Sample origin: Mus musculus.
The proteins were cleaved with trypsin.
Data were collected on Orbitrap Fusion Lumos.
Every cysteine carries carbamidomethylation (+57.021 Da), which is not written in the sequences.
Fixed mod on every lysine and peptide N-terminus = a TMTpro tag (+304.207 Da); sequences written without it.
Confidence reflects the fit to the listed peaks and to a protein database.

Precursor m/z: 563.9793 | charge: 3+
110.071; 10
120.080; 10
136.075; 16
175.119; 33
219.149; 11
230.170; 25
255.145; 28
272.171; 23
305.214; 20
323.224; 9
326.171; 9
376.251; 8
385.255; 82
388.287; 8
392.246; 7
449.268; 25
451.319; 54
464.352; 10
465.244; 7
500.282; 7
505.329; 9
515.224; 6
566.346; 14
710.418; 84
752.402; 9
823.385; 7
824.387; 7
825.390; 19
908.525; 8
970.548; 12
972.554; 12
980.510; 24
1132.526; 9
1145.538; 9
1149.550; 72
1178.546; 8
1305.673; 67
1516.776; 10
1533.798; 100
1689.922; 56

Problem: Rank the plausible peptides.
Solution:
* GSPYRDPLDIPR (secure)

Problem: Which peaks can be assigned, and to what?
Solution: 136.075 is Y immonium; 175.119 is y1; 255.145 is y2-NH3; 272.171 is y2; 305.214 is tag ion; 326.171 is DPL internal; 385.255 is y3; 449.268 is b2; 500.282 is y4; 710.418 is y6; 980.510 is b6; 1305.673 is b9; 1689.922 is precursor

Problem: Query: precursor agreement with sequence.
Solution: Computed m/z 563.9796, giving -0.6 ppm error.